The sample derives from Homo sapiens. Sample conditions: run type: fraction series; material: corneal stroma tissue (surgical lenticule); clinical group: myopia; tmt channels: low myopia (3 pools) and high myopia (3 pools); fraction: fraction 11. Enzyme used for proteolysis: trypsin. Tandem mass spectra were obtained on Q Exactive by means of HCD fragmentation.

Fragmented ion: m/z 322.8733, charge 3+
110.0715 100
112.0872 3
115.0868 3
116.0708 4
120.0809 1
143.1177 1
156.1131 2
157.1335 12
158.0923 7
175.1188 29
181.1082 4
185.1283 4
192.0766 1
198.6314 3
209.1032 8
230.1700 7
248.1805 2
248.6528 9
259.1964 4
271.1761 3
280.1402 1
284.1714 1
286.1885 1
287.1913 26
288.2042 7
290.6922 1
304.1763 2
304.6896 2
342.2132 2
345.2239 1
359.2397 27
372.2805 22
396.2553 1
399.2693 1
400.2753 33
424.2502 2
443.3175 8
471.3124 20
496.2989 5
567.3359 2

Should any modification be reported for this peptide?
Yes, modified as follows: a TMT 6/10/11-plex tag on the N-terminus.

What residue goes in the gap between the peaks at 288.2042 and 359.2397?
The interval measures 71.0355 and matches alanine (A), residue mass 71.0371.

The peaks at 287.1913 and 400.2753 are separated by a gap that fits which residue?
Delta = 113.0840; match: leucine or isoleucine (L/I) (residue mass 113.0841).

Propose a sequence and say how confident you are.
[+229.1629]-GLAHAIR
Conf.: 98%

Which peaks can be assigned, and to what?
175.1188  y1
288.2042  y2
359.2397  y3
496.2989  y4
248.6528  y4^2
567.3359  y5
284.1714  y5^2
287.1913  b1
400.2753  b2
471.3124  b3
304.6896  b4^2
158.0923  y1-17
271.1761  y2-17
342.2132  y3-17
259.1964  a1
372.2805  a2
443.3175  a3
157.1335  int LA-28
181.1082  int AH-28
185.1283  int LA
209.1032  int AH
280.1402  int AHA
110.0715  imm. H
112.0872  imm. R-17
230.1700  intact tag